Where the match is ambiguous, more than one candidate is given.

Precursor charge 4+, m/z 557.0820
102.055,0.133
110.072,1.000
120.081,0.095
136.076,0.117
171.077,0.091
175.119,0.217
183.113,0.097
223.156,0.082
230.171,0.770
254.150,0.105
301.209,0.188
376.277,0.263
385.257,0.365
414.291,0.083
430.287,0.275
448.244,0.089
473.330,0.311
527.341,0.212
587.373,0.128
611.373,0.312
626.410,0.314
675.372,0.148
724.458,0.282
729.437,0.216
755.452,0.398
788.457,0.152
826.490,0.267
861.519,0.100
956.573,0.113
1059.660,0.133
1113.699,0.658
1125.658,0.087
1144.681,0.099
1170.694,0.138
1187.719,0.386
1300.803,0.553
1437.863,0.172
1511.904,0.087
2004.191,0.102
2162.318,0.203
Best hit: [+229.1629]-AM[+15.9949]INLHIQK[+229.1629]DNPK[+229.1629]
How sure: 99%
Modifications: a TMT 6/10/11-plex tag on the N-terminus, oxidation on M2, a TMT 6/10/11-plex tag on K9 and a TMT 6/10/11-plex tag on K13
Elemental formula: C90[13C]12H172N23[15N]3O26S
Calculated monoisotopic mass: 2224.2970 Da
Precursor mass error: +0.8 ppm
Explained intensity: 54%
Backbone bonds with an ion: 10 of 12
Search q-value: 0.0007
Protein match: CDGSH iron-sulfur domain-containing protein 1 (CISD1, Q9NZ45)
Protein positions: 43-55
Observed mass: 2224.299 Da
Interpreted peaks: Imm-H 110.072; tag ion 230.171; y7 1300.803; y6 1187.719; b4-CH4SO 611.373; y2 473.330; b5-CH4SO 724.458; y1 376.277; b1 301.209; y8 1437.863; b5 788.457; b4 675.372; y6-NH3 1170.694; y5 1059.660; y3 587.373; b6-CH4SO 861.519; b2 448.244

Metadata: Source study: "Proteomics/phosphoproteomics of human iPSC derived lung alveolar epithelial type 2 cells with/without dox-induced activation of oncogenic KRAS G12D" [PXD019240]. Origin (species): Homo sapiens. Sample details: strain: iPSC line with NKX2-1 GFP and SFTPC tdTomato reporters; material: iPSC-derived alveolar epithelial type 2 cells; genotype: doxycycline-inducible KRAS G12D in AAVS1; extract: whole proteome; tmt mix: doxycycline vs vehicle. The proteins were cleaved with trypsin. The mass spectrometer was Q Exactive HF-X. Processing: isotope clusters collapsed and converted to charge 1; other peaks left as measured.